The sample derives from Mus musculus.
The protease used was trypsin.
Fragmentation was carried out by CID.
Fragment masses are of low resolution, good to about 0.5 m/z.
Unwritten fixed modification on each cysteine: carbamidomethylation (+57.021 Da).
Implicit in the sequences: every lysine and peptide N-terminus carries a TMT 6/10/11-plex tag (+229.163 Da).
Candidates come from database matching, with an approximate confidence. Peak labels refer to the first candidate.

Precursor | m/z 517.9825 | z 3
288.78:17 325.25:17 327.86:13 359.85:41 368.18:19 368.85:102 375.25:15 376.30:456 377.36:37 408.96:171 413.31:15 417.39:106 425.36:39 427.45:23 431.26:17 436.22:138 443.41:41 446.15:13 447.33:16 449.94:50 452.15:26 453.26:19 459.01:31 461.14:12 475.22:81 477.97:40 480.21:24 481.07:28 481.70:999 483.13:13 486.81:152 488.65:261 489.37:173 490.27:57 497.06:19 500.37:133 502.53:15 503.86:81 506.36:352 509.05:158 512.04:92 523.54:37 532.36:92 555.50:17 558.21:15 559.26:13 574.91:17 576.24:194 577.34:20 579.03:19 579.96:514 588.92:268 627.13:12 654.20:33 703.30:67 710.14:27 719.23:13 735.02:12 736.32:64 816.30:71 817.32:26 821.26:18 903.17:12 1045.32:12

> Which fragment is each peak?
y1 +K 376.30, y2 +L 489.37, y3 +S 576.24, y4 +C 736.32, y4²⁺ 368.85, y5²⁺ +L 425.36, b4 703.30, b5 +L 816.30, b5²⁺ 408.96, b6²⁺ +C 488.65, b7²⁺ +S 532.36, b8²⁺ +L 588.92, b8-H2O²⁺ 579.96, p-H2O³⁺ 512.04, y1 M+1 377.36, y2 M+1 490.27, y3 M+1 577.34, b5 M+1 817.32

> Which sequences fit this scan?
IVFNLCSLK
ID confidence: near certain, 99%
Lower-ranked matches: nothing close

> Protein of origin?
Gem-associated protein 5 (Gemin5, Q8BX17), residues 336 to 344.

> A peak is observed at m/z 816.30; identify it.
Peak at m/z 816.30, assigned b5: the first 5 residues (IVFNL), charge 1+.